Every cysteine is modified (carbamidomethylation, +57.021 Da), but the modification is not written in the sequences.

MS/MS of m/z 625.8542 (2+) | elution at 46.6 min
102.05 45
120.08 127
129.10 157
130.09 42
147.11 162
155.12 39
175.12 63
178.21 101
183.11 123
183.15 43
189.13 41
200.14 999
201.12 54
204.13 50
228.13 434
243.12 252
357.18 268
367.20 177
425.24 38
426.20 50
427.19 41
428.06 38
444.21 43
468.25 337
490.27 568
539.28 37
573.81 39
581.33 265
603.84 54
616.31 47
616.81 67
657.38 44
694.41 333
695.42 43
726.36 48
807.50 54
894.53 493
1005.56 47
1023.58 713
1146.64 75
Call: NLESILITYGK
Reliability: 99%
Elemental formula: C57H95N13O18 | Precursor error: +1.6 ppm | Bond coverage: 9 of 10
Interpreted peaks: 200.14 a2, 1023.58 y9, 894.53 y8, 228.13 b2, 468.25 y4, 694.41 y6, 357.18 b3, 581.33 y5, 367.20 y3, 147.11 y1, 129.10 y1-H2O, 183.11 int SI-H2O, 201.12 int SI, 807.50 y7, 426.20 b4-H2O, 204.13 y2, 1005.56 y9-H2O, 102.05 imm(E), 444.21 b4, 695.42 y6 13C, 130.09 y1-NH3, 539.28 b5-H2O

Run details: Recorded for this sample: run type: standard; material: synthetic tryptic peptide pool. Note that the data were acquired on Orbitrap Fusion ETD with HCD fragmentation. These are synthetic peptides, not a digest.